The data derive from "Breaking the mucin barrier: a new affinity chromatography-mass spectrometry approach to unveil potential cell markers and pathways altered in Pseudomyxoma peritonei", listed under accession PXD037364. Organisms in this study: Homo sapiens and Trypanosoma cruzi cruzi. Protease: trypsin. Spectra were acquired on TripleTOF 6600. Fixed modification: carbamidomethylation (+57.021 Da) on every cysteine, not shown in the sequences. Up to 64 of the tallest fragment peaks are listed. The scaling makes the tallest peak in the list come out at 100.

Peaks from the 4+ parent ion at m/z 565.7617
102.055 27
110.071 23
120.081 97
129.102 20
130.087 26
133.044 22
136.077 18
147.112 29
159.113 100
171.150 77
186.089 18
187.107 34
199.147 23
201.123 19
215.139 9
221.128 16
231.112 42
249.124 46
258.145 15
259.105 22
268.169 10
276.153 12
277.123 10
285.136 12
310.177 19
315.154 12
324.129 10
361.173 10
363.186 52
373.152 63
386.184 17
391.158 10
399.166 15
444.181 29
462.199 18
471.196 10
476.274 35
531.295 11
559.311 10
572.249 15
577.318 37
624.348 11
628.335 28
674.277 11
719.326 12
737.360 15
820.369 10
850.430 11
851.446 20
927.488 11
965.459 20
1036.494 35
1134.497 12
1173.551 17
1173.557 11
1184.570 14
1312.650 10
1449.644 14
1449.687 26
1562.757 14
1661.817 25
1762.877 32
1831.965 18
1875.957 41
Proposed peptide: EFNAETFTFHADICTLSEK
Est. probability: 0.99
Alternative assignments: nothing close
Elemental formula: C100H146N24O34S; Calculated mass: 2259.0154 Da; Precursor mass error: +1.0 ppm; Bond coverage: 13 of 18; Protein's organism: Homo sapiens; Neutral mass: 2259.018 Da
Peak identities:
120.081  F immonium
373.152  b3-H2O
363.186  y3
249.124  a2
577.318  y5
1036.494  y9
476.274  y4
444.181  b4-H2O
147.112  y1
102.055  a1
130.087  y1-NH3
110.071  H immonium
259.105  b2-H2O
133.044  C(cam) immonium
129.102  y1-H2O
965.459  y8
201.123  internal-LS
462.199  b4
386.184  internal-TFH
737.360  y6
258.145  y2-H2O
719.326  y6-H2O
276.153  y2
285.136  internal-FH
674.277  b6-H2O
850.430  y7
1173.557  y10
471.196  internal-FHAD
277.123  b2
391.158  b3
559.311  y5-H2O
324.129  internal-HAD
215.139  internal-TL